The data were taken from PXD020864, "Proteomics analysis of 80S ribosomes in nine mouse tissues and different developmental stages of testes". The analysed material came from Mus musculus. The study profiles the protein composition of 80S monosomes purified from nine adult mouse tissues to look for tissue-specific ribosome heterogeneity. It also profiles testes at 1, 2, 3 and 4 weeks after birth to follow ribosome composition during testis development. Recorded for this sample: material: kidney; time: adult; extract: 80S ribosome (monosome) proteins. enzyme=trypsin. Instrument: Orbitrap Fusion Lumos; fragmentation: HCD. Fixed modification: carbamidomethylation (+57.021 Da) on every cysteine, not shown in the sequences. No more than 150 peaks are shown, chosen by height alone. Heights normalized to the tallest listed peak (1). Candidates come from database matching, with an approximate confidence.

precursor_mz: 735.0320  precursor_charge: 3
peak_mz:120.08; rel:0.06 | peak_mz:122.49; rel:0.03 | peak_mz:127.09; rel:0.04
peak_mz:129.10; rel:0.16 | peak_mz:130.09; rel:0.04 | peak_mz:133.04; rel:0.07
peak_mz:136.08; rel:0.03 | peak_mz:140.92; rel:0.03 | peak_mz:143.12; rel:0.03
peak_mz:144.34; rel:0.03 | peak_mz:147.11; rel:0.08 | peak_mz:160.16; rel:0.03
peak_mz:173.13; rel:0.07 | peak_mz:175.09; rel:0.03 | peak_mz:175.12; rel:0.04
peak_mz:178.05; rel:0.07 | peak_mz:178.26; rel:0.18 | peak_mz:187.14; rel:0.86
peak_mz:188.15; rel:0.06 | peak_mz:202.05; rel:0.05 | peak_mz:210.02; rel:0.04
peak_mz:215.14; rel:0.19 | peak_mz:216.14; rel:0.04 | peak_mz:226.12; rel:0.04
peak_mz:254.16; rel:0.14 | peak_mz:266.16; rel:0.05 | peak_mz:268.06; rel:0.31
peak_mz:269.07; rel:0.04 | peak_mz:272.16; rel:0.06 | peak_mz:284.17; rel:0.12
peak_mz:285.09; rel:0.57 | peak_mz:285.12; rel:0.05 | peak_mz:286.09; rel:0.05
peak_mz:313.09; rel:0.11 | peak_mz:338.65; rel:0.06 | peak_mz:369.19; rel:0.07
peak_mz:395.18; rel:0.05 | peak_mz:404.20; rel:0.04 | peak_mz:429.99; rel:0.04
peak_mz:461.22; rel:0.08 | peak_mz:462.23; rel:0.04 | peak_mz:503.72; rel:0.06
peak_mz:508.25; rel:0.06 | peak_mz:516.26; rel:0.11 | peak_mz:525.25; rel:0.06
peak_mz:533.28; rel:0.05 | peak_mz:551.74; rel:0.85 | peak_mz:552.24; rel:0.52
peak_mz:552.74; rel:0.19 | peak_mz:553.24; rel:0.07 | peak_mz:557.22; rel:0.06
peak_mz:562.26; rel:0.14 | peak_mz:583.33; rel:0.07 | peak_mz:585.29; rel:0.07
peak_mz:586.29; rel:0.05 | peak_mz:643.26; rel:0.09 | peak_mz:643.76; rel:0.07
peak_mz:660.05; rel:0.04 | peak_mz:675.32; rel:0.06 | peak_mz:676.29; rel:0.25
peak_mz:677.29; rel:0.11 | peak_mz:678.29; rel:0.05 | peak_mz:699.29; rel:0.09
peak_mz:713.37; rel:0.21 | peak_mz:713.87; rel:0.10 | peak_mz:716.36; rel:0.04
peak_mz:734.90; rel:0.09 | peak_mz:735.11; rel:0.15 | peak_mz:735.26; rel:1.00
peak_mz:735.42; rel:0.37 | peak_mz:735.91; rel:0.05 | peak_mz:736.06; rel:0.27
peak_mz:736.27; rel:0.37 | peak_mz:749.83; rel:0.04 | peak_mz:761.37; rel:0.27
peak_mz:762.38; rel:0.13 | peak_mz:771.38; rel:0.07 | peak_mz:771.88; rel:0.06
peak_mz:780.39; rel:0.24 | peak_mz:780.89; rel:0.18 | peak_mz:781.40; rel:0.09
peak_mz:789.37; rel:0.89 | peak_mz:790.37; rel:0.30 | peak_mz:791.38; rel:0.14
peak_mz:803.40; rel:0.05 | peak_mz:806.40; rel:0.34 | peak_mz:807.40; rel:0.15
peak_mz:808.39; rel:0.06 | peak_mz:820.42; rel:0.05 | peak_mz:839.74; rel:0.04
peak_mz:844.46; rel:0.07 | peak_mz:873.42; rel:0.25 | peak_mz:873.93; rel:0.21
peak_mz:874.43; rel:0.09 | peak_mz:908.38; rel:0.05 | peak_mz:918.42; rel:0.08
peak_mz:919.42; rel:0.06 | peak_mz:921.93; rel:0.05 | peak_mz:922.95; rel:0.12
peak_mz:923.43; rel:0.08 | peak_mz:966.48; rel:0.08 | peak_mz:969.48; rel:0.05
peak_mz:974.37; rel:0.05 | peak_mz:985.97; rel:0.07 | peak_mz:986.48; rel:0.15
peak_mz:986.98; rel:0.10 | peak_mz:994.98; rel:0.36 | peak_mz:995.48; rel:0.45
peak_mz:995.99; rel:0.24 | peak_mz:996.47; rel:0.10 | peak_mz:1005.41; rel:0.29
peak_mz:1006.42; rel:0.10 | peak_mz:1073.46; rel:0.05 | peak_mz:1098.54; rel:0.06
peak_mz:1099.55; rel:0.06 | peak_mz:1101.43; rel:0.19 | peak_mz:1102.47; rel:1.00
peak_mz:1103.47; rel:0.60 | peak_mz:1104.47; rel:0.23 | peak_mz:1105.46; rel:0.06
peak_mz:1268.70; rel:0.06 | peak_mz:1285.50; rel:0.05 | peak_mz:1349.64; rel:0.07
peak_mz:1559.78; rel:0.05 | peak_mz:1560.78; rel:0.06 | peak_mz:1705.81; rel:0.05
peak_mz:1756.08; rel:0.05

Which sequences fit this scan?
TLGSVGEPINHEAWEWLHK
Assignment confidence: 0.99

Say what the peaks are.
187.14 (a2), 995.48 (y17^2+ 13C), 994.98 (y17^2+), 873.42 (y14^2+), 995.99 (y17^2+ 13C2), 780.39 (y12^2+), 873.93 (y14^2+ 13C), 215.14 (b2), 780.89 (y12^2+ 13C), 129.10 (y1-18), 986.48 (y17-17^2+), 284.17 (y2), 922.95 (y15^2+), 986.98 (y17-17^2+ 13C), 874.43 (y14^2+ 13C2), 147.11 (y1), 966.48 (y16^2+), 583.33 (y4), 771.38 (y12-18^2+), 985.97 (y17-18^2+), 1349.64 (y10), 771.88 (y12-18^2+ 13C), 675.32 (y10^2+), 188.15 (a2 13C), 1098.54 (y8), 272.16 (b3), 1560.78 (y12 13C), 969.48 (y7), 1559.78 (y12), 266.16 (y2-18), 216.14 (b2 13C), 130.09 (y1-17)

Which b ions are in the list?
b2 and b3.

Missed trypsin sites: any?
The peptide contains none.